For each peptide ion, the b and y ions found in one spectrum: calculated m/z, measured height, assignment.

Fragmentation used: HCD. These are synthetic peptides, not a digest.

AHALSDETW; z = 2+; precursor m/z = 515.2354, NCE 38
205.097: 68 = y1;
209.103: 90 = b2;
280.140: 100 = b3;
306.145: 22 = y2;
393.224: 23 = b4;
480.257: 8 = b5;
595.283: 26 = b6;
724.326: 18 = b7;
825.374: 4 = b8

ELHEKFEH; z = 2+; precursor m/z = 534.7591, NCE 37
156.077: 100 = y1;
285.119: 15 = y2;
380.193: 19 = b3;
413.696: 43 = y6^2+;
432.188: 11 = y3;
509.235: 7 = b4;
560.283: 13 = y4;
689.325: 22 = y5;
826.384: 12 = y6;
913.441: 5 = b7

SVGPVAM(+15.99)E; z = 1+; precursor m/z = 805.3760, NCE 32
187.108: 2 = b2;
244.129: 5 = b3;
295.096: 65 = y2;
341.182: 8 = b4;
366.133: 78 = y3;
440.250: 16 = b5;
465.201: 5 = y4;
511.287: 15 = b6;
562.254: 69 = y5;
619.276: 100 = y6;
658.323: 6 = b7